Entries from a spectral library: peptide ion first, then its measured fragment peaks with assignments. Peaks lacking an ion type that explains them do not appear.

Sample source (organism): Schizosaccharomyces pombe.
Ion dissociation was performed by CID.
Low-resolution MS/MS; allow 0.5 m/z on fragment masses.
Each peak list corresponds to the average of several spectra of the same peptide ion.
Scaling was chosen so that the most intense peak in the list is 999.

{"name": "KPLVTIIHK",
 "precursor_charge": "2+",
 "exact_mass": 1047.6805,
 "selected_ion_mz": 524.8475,
 "mz": [438.20, 452.00, 460.70, 515.80, 611.30, 612.30, 692.40, 710.50, 765.60, 766.50, 823.60, 902.60, 920.50, 921.60],
 "intensity": [36, 107, 134, 999, 41, 10, 23, 38, 50, 13, 40, 109, 136, 47],
 "annotation": ["b4", "b8(2+) or y8-18(2+)", "y8(2+)", "precursor-18(2+)", "y5", "y5 isotope", "y6-18", "y6", "b7", "b7 isotope", "y7", "b8", "y8", "y8 isotope"]}
Conf.: 99%

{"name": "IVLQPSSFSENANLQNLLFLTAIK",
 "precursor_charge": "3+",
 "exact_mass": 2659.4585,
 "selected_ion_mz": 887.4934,
 "mz": [326.30, 331.20, 432.30, 454.30, 545.40, 637.50, 692.50, 693.50, 750.90, 787.00, 805.50, 806.50, 851.60, 872.50, 918.70, 928.60, 968.60, 985.20, 1032.60, 1033.70, 1058.80, 1088.60, 1104.20, 1115.20, 1143.60, 1160.60, 1161.60, 1165.60, 1168.10, 1192.30, 1201.60, 1202.60, 1216.10, 1224.90, 1257.80, 1273.60, 1274.60, 1387.70, 1388.70],
 "intensity": [35, 82, 236, 120, 112, 81, 301, 66, 259, 52, 292, 88, 96, 177, 93, 474, 59, 265, 228, 65, 265, 75, 550, 429, 47, 274, 97, 304, 95, 554, 109, 51, 87, 81, 999, 126, 67, 108, 64],
 "annotation": ["b3", "y3", "y4", "b4", "y5", "b12(2+) or y11(2+)", "y6", "y6 isotope", "b14(2+)", "y14(2+)", "y7", "y7 isotope", "y15(2+)", "b8", "y8", "b17(2+)", "y17(2+)", "b18(2+)", "y9", "y9 isotope", "b19(2+)", "b10", "y20(2+)", "b20(2+)", "y10-17", "y10", "y10 isotope", "b21(2+)", "y21(2+)", "b22-18(2+)", "b22(2+)", "b11", "y22-17(2+) or y22-18(2+)", "y22(2+)", "b23(2+)", "b12", "b12 isotope", "b13", "b13 isotope"]}
Conf.: 99%